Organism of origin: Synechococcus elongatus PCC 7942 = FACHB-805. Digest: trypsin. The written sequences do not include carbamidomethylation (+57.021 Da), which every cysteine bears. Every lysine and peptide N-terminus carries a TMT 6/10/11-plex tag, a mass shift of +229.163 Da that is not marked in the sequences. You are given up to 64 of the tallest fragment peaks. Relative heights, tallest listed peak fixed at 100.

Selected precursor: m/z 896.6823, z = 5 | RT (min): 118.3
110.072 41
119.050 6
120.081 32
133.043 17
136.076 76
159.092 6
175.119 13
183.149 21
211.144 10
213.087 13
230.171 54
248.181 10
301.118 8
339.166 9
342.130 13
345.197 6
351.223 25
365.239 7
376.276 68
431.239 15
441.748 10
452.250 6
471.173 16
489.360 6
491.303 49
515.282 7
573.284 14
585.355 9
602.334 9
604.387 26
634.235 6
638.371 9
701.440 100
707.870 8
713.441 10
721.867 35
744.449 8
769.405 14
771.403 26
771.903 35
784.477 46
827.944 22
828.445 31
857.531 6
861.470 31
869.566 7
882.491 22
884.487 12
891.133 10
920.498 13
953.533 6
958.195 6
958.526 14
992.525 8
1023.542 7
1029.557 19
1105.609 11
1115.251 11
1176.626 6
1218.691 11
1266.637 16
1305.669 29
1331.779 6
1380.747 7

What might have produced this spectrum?
DNNPVLFFEHVLLYNLKEDLPDEEYICPLDK
Confidence: 0.90

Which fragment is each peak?
110.072 is imm(H), 120.081 is imm(F), 133.043 is imm(C(cam)), 136.076 is imm(Y), 183.149 is internal LP-CO, 211.144 is internal LP, 213.087 is internal PD, 230.171 is whole tag, 342.130 is internal PDE, 345.197 is b1, 351.223 is y4++, 376.276 is y1, 431.239 is y5++, 471.173 is internal PDEE, 491.303 is y2, 573.284 is b3, 602.334 is internal KED, 604.387 is y3, 634.235 is internal PDEEY, 701.440 is y4, 721.867 is b10++, 769.405 is b5, 771.403 is b11++, 771.903 is b11++ iso1, 827.944 is b12++, 828.445 is b12++ iso1, 861.470 is y5, 882.491 is b6, 884.487 is b13++, 920.498 is b19+++, 958.195 is b20+++, 958.526 is b20+++ iso1, 1029.557 is b7, 1176.626 is b8, 1305.669 is b9